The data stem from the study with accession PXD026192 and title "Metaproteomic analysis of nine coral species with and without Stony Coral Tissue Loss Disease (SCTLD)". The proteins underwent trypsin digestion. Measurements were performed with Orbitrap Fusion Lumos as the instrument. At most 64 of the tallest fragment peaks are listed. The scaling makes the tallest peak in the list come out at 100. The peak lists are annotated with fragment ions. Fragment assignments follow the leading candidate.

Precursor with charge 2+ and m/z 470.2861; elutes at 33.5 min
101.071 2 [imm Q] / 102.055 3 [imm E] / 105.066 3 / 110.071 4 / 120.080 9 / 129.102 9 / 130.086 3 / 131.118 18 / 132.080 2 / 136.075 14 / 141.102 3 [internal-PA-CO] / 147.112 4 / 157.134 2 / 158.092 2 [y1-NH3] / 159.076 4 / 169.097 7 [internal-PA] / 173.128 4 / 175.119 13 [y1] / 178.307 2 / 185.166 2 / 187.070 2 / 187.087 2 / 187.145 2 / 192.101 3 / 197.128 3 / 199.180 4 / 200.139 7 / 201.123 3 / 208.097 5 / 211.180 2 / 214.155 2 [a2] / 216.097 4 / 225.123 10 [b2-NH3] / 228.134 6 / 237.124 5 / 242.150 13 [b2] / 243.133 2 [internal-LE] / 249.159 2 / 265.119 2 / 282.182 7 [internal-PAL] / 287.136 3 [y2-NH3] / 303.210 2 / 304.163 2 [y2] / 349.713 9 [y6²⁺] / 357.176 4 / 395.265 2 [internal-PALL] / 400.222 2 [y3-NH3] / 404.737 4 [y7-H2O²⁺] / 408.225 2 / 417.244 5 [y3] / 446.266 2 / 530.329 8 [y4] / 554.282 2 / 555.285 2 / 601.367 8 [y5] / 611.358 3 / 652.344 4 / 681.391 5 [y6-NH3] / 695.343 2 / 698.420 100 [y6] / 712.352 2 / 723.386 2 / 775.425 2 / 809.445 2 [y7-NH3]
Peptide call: IQPALLER
Certainty: 99%
Could also be: none
Molecular formula: C42H74N12O12
Precursor error: +2.9 ppm
Share of listed intensity explained: 57%
Bonds covered: 6 of 7
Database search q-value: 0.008
Precursor neutral mass: 938.558 Da
Order not shown by the fragments: I1-Q2